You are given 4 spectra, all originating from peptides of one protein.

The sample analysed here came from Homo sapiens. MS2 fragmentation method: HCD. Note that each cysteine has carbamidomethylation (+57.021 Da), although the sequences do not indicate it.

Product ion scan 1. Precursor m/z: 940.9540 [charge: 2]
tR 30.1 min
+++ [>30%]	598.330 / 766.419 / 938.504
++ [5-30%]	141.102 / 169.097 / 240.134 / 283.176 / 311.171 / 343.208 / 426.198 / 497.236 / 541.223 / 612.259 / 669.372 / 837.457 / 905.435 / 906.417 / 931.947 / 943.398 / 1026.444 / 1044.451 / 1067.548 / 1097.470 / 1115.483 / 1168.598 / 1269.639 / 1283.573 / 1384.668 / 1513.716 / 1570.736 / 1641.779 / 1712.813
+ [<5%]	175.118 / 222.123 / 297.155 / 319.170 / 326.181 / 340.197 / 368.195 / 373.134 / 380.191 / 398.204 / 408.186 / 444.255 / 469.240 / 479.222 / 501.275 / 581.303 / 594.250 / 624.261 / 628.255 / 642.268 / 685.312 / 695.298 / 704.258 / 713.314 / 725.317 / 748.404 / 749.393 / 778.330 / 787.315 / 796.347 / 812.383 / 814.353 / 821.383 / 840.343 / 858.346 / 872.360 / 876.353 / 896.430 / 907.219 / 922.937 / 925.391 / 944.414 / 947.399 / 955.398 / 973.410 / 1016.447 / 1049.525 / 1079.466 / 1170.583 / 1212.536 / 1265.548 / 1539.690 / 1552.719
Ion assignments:
y1: 175.118
y3: 343.208
y4: 444.255
y5: 501.275
y6: 598.330
y7: 669.372
y8: 766.419
y9: 837.457
y10: 938.504
y11: 1067.548
y12: 1168.598
y13: 1269.639
y14: 1384.668
y15: 1513.716
y16: 1570.736
y17: 1641.779
y17++: 821.383
y18: 1712.813
y19++: 905.435
b2: 169.097
b3: 240.134
b4: 311.171
b5: 368.195
b6: 497.236
b7: 612.259
b8: 713.314
b9: 814.353
b10: 943.398
b11: 1044.451
b12: 1115.483
b13: 1212.536
b14: 1283.573
y3-NH3: 326.181
y6-NH3: 581.303
y8-H2O: 748.404
y8-NH3: 749.393
y11-H2O: 1049.525
y16-H2O: 1552.719
y17-H2O++: 812.383
y19-H2O++: 896.430
b3-H2O: 222.123
b6-H2O: 479.222
b7-H2O: 594.250
b8-H2O: 695.298
b9-H2O: 796.347
b10-H2O: 925.391
b11-H2O: 1026.444
b12-H2O: 1097.470
b14-H2O: 1265.548
a2: 141.102
a4: 283.176
a5: 340.197
a6: 469.240
a8: 685.312
a11: 1016.447
parent-H2O++: 931.947
internal PAAG: 297.155
internal AGED: 373.134
internal PAAGE: 426.198
internal PAAGED: 541.223
Sequence: APAAGEDTTETAPAPGTPAR [0.99]

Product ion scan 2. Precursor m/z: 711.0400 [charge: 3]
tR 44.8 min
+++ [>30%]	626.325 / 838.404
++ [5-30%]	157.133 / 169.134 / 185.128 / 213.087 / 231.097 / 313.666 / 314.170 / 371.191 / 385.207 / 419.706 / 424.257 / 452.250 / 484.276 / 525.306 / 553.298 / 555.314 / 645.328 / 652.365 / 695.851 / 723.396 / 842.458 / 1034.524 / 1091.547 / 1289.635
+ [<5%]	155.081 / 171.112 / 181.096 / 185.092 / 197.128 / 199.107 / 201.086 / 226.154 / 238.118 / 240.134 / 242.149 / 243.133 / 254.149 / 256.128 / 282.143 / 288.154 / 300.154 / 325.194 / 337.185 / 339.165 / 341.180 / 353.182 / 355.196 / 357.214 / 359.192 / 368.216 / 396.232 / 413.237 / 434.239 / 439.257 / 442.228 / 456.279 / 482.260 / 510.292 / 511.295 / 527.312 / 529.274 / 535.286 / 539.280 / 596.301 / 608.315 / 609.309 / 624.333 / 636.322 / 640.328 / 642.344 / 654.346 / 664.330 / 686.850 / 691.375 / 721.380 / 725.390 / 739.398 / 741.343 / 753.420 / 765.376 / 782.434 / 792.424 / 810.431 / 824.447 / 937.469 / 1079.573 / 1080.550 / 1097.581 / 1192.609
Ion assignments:
y2: 231.097
y5: 529.274
y6: 626.325
y6++: 313.666
y8: 838.404
y8++: 419.706
y9: 937.469
y10: 1034.524
y11: 1091.547
y13++: 645.328
y14++: 695.851
b2: 185.128
b3: 314.170
b4: 385.207
b5: 484.276
b6: 555.314
b7: 642.344
b9: 842.458
b12: 1097.581
y2-H2O: 213.087
y6-H2O: 608.315
y13-H2O++: 636.322
y14-H2O++: 686.850
b7-H2O: 624.333
b8-H2O: 723.396
b9-H2O: 824.447
b12-H2O: 1079.573
a2: 157.133
a4: 357.214
a5: 456.279
internal GP: 155.081
internal PV-CO: 169.134
internal AV: 171.112
internal TP-H2O: 181.096
internal PV: 197.128
internal TP: 199.107
internal EA: 201.086
internal PTG-H2O: 238.118
internal AVA: 242.149
internal LE: 243.133
internal GPV: 254.149
internal PTG: 256.128
internal EAV-H2O: 282.143
internal SVT: 288.154
internal EAV: 300.154
internal PTGP: 353.182
internal TGPV: 355.196
internal ASVT: 359.192
internal EAVA: 371.191
internal PARA: 396.232
internal LEAV: 413.237
internal PTGPV: 452.250
Sequence: ALEAVASVTPTGPVPDPARAPD [0.99]

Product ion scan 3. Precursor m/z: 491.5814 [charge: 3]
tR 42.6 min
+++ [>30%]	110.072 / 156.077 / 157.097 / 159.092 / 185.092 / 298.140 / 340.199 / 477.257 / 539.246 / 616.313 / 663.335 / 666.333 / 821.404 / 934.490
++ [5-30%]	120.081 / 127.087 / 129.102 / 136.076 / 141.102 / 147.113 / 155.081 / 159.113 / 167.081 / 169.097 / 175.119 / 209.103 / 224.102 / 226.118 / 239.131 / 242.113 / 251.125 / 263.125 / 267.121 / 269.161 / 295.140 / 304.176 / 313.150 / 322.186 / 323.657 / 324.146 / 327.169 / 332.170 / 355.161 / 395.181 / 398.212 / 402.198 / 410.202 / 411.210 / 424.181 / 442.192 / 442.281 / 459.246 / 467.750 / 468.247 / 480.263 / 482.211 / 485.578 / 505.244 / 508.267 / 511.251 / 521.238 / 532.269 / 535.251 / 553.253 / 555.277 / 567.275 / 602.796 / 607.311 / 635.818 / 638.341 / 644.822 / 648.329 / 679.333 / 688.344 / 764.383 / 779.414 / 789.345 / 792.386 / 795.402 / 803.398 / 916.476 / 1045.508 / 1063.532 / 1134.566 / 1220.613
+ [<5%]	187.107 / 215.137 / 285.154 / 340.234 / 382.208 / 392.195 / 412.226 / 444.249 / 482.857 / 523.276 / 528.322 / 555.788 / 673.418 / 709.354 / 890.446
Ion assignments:
y1: 156.077
y2: 269.161
y3: 340.199
y4: 477.257
y4++: 239.131
y5: 663.335
y5++: 332.170
y6: 764.383
y7: 821.404
y7++: 411.210
y8: 934.490
y8++: 467.750
y9: 1063.532
y9++: 532.269
y10: 1134.566
y11++: 616.313
y12++: 644.822
y13++: 688.344
b2: 185.092
b3: 242.113
b5: 410.202
b6: 539.246
b8: 709.354
b11++: 567.275
b12++: 602.796
y3-H2O: 322.186
y4-H2O: 459.246
y7-H2O: 803.398
y7-H2O++: 402.198
y8-H2O: 916.476
y9-H2O: 1045.508
y11-H2O++: 607.311
y12-H2O++: 635.818
y13-H2O++: 679.333
b2-H2O: 167.081
b3-H2O: 224.102
b5-H2O: 392.195
b6-H2O: 521.238
b9-H2O: 792.386
a2: 157.097
a5: 382.208
a6: 511.251
parent-H2O+++: 485.578
internal GP-CO: 127.087
internal PA-CO: 141.102
internal GP: 155.081
internal PA: 169.097
internal HA: 209.103
internal GPA: 226.118
internal PAE: 298.140
internal SGPA: 313.150
internal WH: 324.146
internal GPAE: 355.161
internal WHA: 395.181
internal PAELG: 468.247
internal GTWH: 482.211
internal WHAL: 508.267
immonium H: 110.072
immonium W: 159.092
Sequence: PSGPAELGTWHALH [0.99]

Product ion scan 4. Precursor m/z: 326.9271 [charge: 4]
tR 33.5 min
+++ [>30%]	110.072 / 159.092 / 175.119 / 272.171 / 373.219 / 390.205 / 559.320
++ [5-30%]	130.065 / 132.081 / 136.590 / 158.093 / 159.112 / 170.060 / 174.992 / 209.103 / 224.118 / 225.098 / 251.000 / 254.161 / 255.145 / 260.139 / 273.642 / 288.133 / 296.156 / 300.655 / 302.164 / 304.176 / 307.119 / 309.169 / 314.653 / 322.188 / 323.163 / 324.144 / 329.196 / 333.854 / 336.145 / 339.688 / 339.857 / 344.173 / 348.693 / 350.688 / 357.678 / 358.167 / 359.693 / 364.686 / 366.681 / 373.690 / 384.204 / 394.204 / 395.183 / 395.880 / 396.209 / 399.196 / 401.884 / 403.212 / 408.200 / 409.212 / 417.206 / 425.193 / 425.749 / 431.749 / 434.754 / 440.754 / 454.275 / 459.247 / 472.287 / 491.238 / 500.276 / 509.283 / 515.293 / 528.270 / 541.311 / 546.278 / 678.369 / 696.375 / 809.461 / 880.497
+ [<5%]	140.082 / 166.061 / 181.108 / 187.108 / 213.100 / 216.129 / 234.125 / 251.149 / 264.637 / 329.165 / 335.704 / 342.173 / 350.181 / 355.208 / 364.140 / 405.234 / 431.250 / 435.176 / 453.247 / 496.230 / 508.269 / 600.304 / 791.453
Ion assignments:
y1: 175.119
y2: 272.171
y2++: 136.590
y3: 373.219
y4: 472.287
y5: 559.320
y6: 696.375
y6++: 348.693
y7: 809.461
y7++: 405.234
y8: 880.497
y8++: 440.754
y9++: 509.283
y9+++: 339.857
y10+++: 401.884
b2: 288.133
b3: 425.193
b3++: 213.100
b4: 496.230
b6++: 373.690
b7++: 417.206
y1-NH3: 158.093
y2-H2O: 254.161
y2-NH3: 255.145
y3-H2O: 355.208
y4-H2O: 454.275
y5-H2O: 541.311
y6-H2O: 678.369
y6-H2O++: 339.688
y7-H2O: 791.453
y8-H2O++: 431.749
y9-H2O++: 500.276
b5-H2O++: 296.156
b6-H2O++: 364.686
b7-H2O++: 408.200
a2: 260.139
internal SV-CO: 159.112
internal HA-CO: 181.108
internal SV: 187.108
internal HA: 209.103
internal HS: 225.098
internal LH: 251.149
internal HAL: 322.188
internal WH: 324.144
internal WHA: 395.183
internal HALH: 459.247
internal WHAL: 508.269
immonium H: 110.072
immonium W: 159.092
Sequence: TWHALHSVTPR [0.99]

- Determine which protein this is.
  GAS2-like protein 1 (GAS2L1, Q99501).

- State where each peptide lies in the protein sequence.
  APAAGEDTTETAPAPGTPAR (177-196), ALEAVASVTPTGPVPDPARAPD (531-552), PSGPAELGTWHALH (656-669), TWHALHSVTPR (664-674).

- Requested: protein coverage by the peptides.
  61 of the 681 residues, or 9%.